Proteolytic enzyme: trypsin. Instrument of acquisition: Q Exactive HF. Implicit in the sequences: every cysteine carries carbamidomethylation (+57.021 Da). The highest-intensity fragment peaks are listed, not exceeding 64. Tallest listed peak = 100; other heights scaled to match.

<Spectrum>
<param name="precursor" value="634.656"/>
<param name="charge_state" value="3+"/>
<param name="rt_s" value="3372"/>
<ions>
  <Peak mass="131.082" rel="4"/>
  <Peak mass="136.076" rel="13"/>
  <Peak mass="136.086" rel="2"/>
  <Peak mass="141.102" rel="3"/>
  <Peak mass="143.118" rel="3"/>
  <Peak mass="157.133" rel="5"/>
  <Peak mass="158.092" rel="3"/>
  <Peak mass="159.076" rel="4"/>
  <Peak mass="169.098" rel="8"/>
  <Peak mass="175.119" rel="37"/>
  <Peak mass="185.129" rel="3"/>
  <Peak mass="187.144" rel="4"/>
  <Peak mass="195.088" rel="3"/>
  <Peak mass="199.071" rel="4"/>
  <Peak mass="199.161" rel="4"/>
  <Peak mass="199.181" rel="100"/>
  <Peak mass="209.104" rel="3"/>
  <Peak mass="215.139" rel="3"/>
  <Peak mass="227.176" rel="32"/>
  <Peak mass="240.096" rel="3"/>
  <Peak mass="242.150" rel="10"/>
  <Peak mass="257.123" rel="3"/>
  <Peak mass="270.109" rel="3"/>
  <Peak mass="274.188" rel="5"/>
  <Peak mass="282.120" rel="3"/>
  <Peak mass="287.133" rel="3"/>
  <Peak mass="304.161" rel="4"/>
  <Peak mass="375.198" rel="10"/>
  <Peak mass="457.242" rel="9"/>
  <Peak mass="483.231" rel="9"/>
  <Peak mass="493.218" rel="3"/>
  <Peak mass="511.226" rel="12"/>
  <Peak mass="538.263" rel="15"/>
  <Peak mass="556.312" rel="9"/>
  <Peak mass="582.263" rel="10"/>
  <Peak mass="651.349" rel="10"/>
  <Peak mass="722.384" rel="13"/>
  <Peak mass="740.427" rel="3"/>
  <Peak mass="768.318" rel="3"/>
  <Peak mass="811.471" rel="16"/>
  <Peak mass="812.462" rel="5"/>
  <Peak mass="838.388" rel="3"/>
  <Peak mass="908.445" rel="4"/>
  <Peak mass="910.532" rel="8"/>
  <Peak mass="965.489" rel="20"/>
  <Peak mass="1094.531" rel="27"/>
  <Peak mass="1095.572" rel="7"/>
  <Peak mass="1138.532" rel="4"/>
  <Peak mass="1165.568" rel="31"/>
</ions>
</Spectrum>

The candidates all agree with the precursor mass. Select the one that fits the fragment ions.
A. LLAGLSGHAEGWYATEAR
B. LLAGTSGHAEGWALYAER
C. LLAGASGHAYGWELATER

Final answer: B, LLAGTSGHAEGWALYAER. Matched b and y ion counts: 4 for A, 11 for B and 4 for C.

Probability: 99%
What each peak is: [(199.181, "a2"), (175.119, "y1"), (227.176, "b2"), (1165.568, "y10"), (1094.531, "y9"), (965.489, "y8"), (538.263, "y4"), (136.076, "Imm-Y"), (722.384, "y6"), (651.349, "y5"), (375.198, "y3"), (242.150, "internal-LAG"), (157.133, "internal-LA-CO"), (304.161, "y2"), (159.076, "internal-GT"), (131.082, "internal-GT-CO"), (838.388, "y16++"), (195.088, "internal-GH"), (158.092, "y1-NH3"), (209.104, "internal-HA"), (287.133, "y2-NH3"), (185.129, "internal-LA"), (282.120, "internal-SGH")]